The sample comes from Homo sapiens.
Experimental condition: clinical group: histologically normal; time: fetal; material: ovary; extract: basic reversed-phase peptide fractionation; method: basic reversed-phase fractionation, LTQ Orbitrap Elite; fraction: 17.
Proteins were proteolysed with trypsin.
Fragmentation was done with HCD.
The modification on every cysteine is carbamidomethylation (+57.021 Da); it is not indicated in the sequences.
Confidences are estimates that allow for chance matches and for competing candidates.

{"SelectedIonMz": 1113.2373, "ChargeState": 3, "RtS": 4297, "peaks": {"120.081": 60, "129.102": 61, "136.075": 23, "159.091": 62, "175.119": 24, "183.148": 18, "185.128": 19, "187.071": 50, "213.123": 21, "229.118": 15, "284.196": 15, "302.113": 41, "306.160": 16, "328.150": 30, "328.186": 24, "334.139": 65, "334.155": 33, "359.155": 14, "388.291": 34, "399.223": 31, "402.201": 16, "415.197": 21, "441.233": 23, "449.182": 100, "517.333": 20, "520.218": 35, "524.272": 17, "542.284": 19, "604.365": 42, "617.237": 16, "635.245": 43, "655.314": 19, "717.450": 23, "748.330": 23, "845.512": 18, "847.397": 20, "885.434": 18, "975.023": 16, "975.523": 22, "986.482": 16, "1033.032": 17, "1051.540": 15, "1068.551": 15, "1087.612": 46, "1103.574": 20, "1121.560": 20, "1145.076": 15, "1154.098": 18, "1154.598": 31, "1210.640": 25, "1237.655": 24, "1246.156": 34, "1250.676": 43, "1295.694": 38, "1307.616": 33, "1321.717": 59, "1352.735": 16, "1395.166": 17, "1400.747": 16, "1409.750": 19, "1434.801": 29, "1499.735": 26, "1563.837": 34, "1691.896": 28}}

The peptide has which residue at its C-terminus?
K, lysine.

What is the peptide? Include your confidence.
#1 GEFWDIVAITAADEKQELAYNQQLSEKLK - firm, 99%

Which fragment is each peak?
- Imm-F, 120.081
- y1-H2O+, 129.102
- Imm-Y, 136.075
- Imm-W, 159.091
- internal-AI, 185.128
- b2+, 187.071
- internal-DI, 229.118
- internal-IVA, 284.196
- internal-WD, 302.113
- internal-FW-CO, 306.160
- internal-DIV, 328.186
- b3+, 334.139
- internal-FW, 334.155
- internal-TAAD, 359.155
- y3+, 388.291
- internal-DIVA, 399.223
- internal-WDI, 415.197
- internal-FWD, 449.182
- y4+, 517.333
- b4+, 520.218
- y5+, 604.365
- b5-H2O+, 617.237
- b5+, 635.245
- y6+, 717.450
- b6+, 748.330
- y7+, 845.512
- b7+, 847.397
- y16++, 975.023
- y16++ isotope, 975.523
- y9+, 1087.612
- y19++, 1103.574
- y20-H2O++, 1145.076
- y20++, 1154.098
- y20++ isotope, 1154.598
- y21++, 1210.640
- y22-NH3++, 1237.655
- y22++, 1246.156
- y10+, 1250.676
- y23++, 1295.694
- y11+, 1321.717
- y25-H2O++, 1400.747
- y25++, 1409.750
- y12+, 1434.801
- y13+, 1563.837
- y14+, 1691.896

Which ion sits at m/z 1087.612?
m/z 1087.612 is assigned as y9+, that is, the last 9 residues (NQQLSEKLK), charge 1+.